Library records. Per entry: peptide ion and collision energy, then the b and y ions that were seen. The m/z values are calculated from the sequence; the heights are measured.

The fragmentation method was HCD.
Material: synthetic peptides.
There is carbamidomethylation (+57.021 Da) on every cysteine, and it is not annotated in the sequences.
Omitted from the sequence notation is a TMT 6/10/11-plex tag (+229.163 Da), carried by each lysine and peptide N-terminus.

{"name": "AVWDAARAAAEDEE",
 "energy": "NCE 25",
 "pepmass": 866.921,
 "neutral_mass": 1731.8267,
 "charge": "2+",
 "ions": [[301.207, 0.13, "b1"], [392.130, 0.02, "y3"], [400.276, 0.16, "b2"], [500.282, 0.06, "b7++"], [521.173, 0.01, "y4"], [535.801, 0.02, "b8++"], [571.319, 0.05, "b9++"], [586.355, 0.04, "b3"], [592.210, 0.02, "y5"], [606.838, 0.04, "b10++"], [671.359, 0.18, "b11++"], [701.382, 0.38, "b4"], [728.873, 1.00, "b12++"], [734.284, 0.02, "y7"], [772.419, 0.02, "b5"], [793.394, 0.30, "b13++"], [843.456, 0.02, "b6"], [890.385, 0.01, "y8"], [961.422, 0.02, "y9"], [999.557, 0.01, "b7"], [1032.459, 0.25, "y10"], [1141.632, 0.01, "b9"], [1147.486, 0.03, "y11"], [1333.566, 0.05, "y12"], [1432.634, 0.03, "y13"]]}

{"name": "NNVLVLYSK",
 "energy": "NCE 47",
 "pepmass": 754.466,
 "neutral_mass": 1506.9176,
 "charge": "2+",
 "ions": [[344.213, 0.54, "b1"], [376.276, 0.14, "y1"], [458.256, 1.00, "b2"], [463.308, 0.18, "y2"], [557.324, 0.65, "b3"], [626.371, 0.10, "y3"], [670.409, 0.42, "b4"], [739.455, 0.08, "y4"], [769.477, 0.14, "b5"], [838.524, 0.03, "y5"], [882.561, 0.02, "b6"], [951.608, 0.01, "y6"]]}

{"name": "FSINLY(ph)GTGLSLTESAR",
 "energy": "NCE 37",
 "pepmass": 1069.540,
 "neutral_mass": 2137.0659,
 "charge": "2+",
 "ions": [[175.119, 0.46, "y1"], [246.156, 0.14, "y2"], [333.188, 0.50, "y3"], [377.239, 0.71, "b1"], [462.231, 0.15, "y4"], [464.271, 1.00, "b2"], [563.278, 0.20, "y5"], [577.355, 0.44, "b3"], [676.362, 0.13, "y6"], [691.398, 0.69, "b4"], [763.394, 0.20, "y7"], [804.482, 0.40, "b5"], [876.479, 0.10, "y8"], [933.500, 0.22, "y9"], [1034.548, 0.09, "y10"], [1047.511, 0.24, "b6"], [1091.569, 0.35, "y11"], [1104.533, 0.06, "b7"], [1205.581, 0.03, "b8"], [1262.602, 0.06, "b9"], [1334.599, 0.13, "y12"], [1375.686, 0.06, "b10"], [1447.683, 0.10, "y13"], [1561.726, 0.14, "y14"], [1674.810, 0.07, "y15"], [1761.842, 0.09, "y16"], [1963.962, 0.04, "b16"]]}

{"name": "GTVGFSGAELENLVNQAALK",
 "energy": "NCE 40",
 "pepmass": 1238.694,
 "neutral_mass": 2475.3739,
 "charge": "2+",
 "ions": [[287.192, 0.21, "b1"], [376.276, 1.00, "y1"], [388.239, 0.73, "b2"], [487.308, 0.50, "b3"], [489.360, 0.63, "y2"], [544.329, 0.61, "b4"], [560.397, 0.58, "y3"], [631.434, 0.45, "y4"], [691.398, 0.54, "b5"], [759.493, 0.21, "y5"], [778.430, 0.36, "b6"], [835.451, 0.39, "b7"], [873.536, 0.47, "y6"], [906.488, 0.48, "b8"], [972.604, 0.21, "y7"], [1035.531, 0.96, "b9"], [1085.688, 0.09, "y8"], [1148.615, 0.34, "b10"], [1199.731, 0.11, "y9"], [1277.657, 0.36, "b11"], [1328.774, 0.07, "y10"], [1391.700, 0.51, "b12"], [1441.858, 0.05, "y11"], [1504.785, 0.22, "b13"], [1570.900, 0.02, "y12"], [1603.853, 0.12, "b14"], [1698.959, 0.03, "y14"], [1717.896, 0.07, "b15"], [1785.991, 0.03, "y15"], [1845.954, 0.04, "b16"], [1916.992, 0.03, "b17"], [1988.029, 0.01, "b18"]]}

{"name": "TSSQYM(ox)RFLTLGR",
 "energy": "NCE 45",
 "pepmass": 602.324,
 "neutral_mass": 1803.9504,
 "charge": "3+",
 "ions": [[175.119, 1.00, "y1"], [232.140, 0.25, "y2"], [331.218, 0.33, "b1"], [345.224, 0.28, "y3"], [418.250, 0.39, "b2"], [431.767, 0.12, "y7++"], [446.272, 0.51, "y4"], [505.282, 0.64, "b3"], [550.274, 0.02, "b7++"], [559.356, 0.44, "y5"], [633.341, 0.99, "b4"], [680.350, 0.02, "b9++"], [706.425, 0.59, "y6"], [796.404, 0.29, "b5"]]}

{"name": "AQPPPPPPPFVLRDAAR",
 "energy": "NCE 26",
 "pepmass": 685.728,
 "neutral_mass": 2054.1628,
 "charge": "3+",
 "ions": [[317.193, 0.25, "y3"], [429.266, 1.00, "b2"], [716.907, 0.25, "y13++"], [765.433, 0.25, "y14++"], [813.959, 1.00, "y15++"], [869.996, 0.25, "b14++"]]}

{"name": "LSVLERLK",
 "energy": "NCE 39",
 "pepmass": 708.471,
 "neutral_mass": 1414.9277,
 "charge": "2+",
 "ions": [[343.254, 1.00, "b1"], [376.276, 0.24, "y1"], [430.286, 0.11, "b2"], [444.297, 0.03, "y5++"], [464.295, 0.07, "b6++"], [489.360, 0.12, "y2"], [493.832, 0.02, "y6++"], [529.355, 0.12, "b3"], [537.348, 0.03, "y7++"], [642.439, 0.08, "b4"], [645.461, 0.12, "y3"], [771.481, 0.09, "b5"], [774.503, 0.03, "y4"], [887.588, 0.05, "y5"], [927.582, 0.05, "b6"], [986.656, 0.03, "y6"], [1040.667, 0.02, "b7"], [1073.688, 0.15, "y7"]]}

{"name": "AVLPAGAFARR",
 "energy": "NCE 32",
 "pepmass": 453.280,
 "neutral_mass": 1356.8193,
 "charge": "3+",
 "ions": [[175.119, 0.24, "y1"], [201.632, 0.01, "y3++"], [275.166, 0.04, "y4++"], [301.207, 0.12, "b1"], [310.685, 0.05, "y5++"], [339.196, 0.07, "y6++"], [374.714, 0.01, "y7++"], [400.276, 0.51, "b2"], [402.257, 0.04, "y3"], [423.241, 0.28, "y8++"], [479.783, 0.08, "y9++"], [513.360, 1.00, "b3"], [529.317, 0.09, "y10++"], [549.326, 0.08, "y4"], [592.361, 0.15, "b10++"], [620.363, 0.04, "y5"], [677.384, 0.12, "y6"], [681.450, 0.06, "b5"], [738.471, 0.15, "b6"], [748.421, 0.09, "y7"], [809.508, 0.09, "b7"], [845.474, 0.20, "y8"], [956.577, 0.01, "b8"], [958.558, 0.02, "y9"], [1027.614, 0.01, "b9"]]}